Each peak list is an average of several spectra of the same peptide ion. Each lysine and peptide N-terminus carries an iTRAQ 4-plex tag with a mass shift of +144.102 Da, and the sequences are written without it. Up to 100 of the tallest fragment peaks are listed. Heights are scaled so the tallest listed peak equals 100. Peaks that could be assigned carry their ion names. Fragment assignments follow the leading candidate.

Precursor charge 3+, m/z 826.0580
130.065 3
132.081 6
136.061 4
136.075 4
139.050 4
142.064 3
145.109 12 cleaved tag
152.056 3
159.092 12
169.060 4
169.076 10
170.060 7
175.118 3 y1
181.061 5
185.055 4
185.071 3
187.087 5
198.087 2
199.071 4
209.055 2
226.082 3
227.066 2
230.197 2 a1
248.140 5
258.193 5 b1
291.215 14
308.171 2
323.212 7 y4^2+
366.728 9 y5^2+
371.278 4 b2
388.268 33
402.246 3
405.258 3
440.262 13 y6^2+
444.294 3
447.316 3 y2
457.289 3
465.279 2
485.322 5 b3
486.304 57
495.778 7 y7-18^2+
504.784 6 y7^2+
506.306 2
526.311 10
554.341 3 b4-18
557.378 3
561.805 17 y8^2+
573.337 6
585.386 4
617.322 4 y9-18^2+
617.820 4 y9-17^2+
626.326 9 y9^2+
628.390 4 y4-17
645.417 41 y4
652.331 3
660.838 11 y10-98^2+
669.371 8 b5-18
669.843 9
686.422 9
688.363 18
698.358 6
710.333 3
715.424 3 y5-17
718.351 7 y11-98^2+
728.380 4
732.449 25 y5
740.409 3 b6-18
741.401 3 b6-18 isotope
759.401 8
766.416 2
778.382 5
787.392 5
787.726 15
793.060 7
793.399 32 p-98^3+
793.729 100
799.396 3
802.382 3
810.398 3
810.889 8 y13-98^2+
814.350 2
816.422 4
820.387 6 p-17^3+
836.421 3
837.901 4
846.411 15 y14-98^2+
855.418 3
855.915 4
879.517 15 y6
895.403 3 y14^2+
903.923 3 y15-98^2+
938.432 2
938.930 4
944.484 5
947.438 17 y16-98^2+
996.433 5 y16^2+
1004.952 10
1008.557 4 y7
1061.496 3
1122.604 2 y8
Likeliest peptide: LLNSDAGQDS[Phospho]ENEFSPTKR (probable) or LLNS[Phospho]DAGQDSENEFSPTKR (outside chance)
Modified residues: phosphorylation on S10; Chemical formula: C95[13C]6H163N28[15N]2O40P; Calculated monoisotopic mass: 2475.1522 Da; Bonds covered: 12 of 18

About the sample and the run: Species sampled: Plasmodium falciparum. Fragmentation mode: HCD.